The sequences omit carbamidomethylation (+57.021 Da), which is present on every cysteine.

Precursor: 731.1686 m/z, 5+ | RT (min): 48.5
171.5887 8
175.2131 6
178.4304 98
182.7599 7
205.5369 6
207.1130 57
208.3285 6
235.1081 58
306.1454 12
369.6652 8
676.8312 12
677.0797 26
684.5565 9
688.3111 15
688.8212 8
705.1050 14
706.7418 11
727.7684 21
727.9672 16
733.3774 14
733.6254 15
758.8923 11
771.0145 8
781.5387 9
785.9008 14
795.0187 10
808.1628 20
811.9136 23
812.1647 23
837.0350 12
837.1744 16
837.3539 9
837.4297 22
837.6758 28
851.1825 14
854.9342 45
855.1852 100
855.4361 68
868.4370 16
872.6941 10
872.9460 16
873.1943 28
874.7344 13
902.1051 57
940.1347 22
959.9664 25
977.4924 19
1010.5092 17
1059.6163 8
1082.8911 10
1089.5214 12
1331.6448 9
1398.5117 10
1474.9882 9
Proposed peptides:
- YAATSQVLLPSKDVMQGTDEHVVCKVQHPNGNK via the M+1 peak (confidence 0.90)
Modifications: only the fixed ones; Chemical formula: C156H252N46O51S2; Monoisotopic mass: 3649.7981 Da; Cleavages seen: 8 of 32; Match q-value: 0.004; From protein: Immunoglobulin heavy constant mu (IGHM, P01871); Residues: 65-97; Taxon: Homo sapiens; Neutral mass: 3650.807 Da (M+1 peak)
Fragment ions:
- a2, 207.11
- b2, 235.11
- b3, 306.15
- y13(2+), 758.89
- y24(3+), 902.11
- y17(2+), 959.97
- y26(3+), 977.49
- y27(3+), 1010.51
- y19(2+), 1089.52

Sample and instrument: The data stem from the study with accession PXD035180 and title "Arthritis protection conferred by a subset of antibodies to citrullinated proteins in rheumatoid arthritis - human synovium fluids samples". The analysed material came from Homo sapiens. Conditions of this sample: material: synovial fluid, immunoprecipitated; clinical group: rheumatoid arthritis. Digestion was done with trypsin. Spectra were recorded on Orbitrap Fusion Lumos using HCD fragmentation.